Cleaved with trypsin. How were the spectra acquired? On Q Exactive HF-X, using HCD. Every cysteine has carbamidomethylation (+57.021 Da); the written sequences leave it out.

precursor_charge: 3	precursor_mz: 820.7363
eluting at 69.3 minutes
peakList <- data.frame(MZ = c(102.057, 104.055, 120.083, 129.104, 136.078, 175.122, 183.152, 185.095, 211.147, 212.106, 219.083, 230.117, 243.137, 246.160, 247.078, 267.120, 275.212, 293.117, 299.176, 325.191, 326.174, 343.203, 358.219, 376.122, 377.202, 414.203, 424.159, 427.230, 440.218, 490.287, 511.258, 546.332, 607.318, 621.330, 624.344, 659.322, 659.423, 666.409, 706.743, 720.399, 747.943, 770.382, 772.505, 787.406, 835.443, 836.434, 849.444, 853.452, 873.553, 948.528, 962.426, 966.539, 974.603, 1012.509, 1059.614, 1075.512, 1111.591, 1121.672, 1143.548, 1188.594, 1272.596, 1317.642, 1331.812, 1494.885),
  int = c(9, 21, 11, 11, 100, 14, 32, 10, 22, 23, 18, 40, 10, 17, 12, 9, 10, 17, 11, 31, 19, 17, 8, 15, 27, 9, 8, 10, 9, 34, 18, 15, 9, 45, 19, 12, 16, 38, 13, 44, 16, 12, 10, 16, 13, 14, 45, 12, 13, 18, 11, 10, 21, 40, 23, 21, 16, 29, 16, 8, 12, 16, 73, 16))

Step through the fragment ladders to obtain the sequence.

Precursor neutral mass is 2459.187 Da (m/z 820.7363, charge state 3+).

Start at 19.018 (water plus a proton) and follow the y series from the C-terminus:
y1 175.122: +156.104 = R
y2 246.160: +71.038 = A
y3 377.202: +131.042 = M
y4 490.287: +113.085 = L/I
y5 621.330: +131.043 = M
y6 720.399: +99.069 = V
y7 849.444: +129.045 = E
y8 1012.509: +163.065 = Y
y9 1143.548: +131.039 = M
y10 1272.596: +129.048 = E
Gap between the last y ion and the whole peptide (MH+): 1187.60 = a gap that this step does not resolve

b series read N-terminus first; origin at a proton (1.007):
b2 247.078: +246.071 = a gap (could be D + M, in either order)
b3 376.122: +129.044 = E
b? 962.426: +586.304 = a gap that this step does not resolve
b? 1075.512: +113.086 = L/I
b? 1188.594: +113.082 = L/I
b? 1317.642: +129.048 = E

These singly charged ions give only part of the sequence: <246.071>E<586.304>LLEMYEVMLMAR. L = Leu or Ile.

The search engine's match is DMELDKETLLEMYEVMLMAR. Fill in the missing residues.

246.071: DM, 246.067 by calculation
586.304: LDKET, 586.296 by calculation
Total: 2459.146 Da calculated, 2459.187 Da from the precursor.

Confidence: 99%
Fragment ions: 102.06 -> immonium E; 104.06 -> immonium M; 136.08 -> immonium Y; 175.12 -> y1; 219.08 -> a2; 243.14 -> int. EL; 246.16 -> y2; 247.08 -> b2; 293.12 -> int. YE; 376.12 -> b3; 377.20 -> y3; 424.16 -> int. EMY; 490.29 -> y4; 621.33 -> y5; 659.32 -> b11++; 720.40 -> y6; 849.44 -> y7; 962.43 -> b8; 1012.51 -> y8; 1075.51 -> b9; 1143.55 -> y9; 1188.59 -> b10; 1272.60 -> y10; 1317.64 -> b11
Likely also present: QTLPLDNALYPIFTTILAAEKK, charge 3, m/z 820.81; its peaks: 230.12 -> b2; 275.21 -> y2; 343.20 -> b3; 546.33 -> y5; 659.42 -> y6; 772.51 -> y7; 853.45 -> b8; 873.55 -> y8; 966.54 -> b9; 974.60 -> y9; 1121.67 -> y10; 1331.81 -> y12; 1494.89 -> y13